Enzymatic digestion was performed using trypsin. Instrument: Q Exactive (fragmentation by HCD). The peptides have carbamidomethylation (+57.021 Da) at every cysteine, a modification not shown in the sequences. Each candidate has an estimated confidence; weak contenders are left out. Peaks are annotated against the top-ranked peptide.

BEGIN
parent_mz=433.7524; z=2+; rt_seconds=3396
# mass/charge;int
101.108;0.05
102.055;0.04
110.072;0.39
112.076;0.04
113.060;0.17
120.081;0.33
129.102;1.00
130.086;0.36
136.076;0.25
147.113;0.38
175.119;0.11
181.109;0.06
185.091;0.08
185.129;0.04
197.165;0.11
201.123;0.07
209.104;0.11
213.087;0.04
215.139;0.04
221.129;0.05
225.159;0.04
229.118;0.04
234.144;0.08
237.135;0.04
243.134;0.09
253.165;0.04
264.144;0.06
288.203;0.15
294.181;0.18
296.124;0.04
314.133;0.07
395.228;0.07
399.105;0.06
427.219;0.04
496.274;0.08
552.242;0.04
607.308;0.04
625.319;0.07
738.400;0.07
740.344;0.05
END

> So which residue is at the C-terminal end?
Lysine (K).

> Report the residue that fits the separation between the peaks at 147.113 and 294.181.
The interval measures 147.068 and matches phenylalanine (F), residue mass 147.068.

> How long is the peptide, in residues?
It contains 7 residues.

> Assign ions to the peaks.
a1 at 101.108, imm E at 102.055, imm F at 120.081, y1-H2O at 129.102, y1-NH3 at 130.086, y1 at 147.113, b2-NH3 at 225.159, y2 at 294.181, y3 at 395.228, y4 at 496.274, y5-H2O at 607.308, y5 at 625.319, y6 at 738.400

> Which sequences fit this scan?
KLETTFK
Confidence in the match: 99%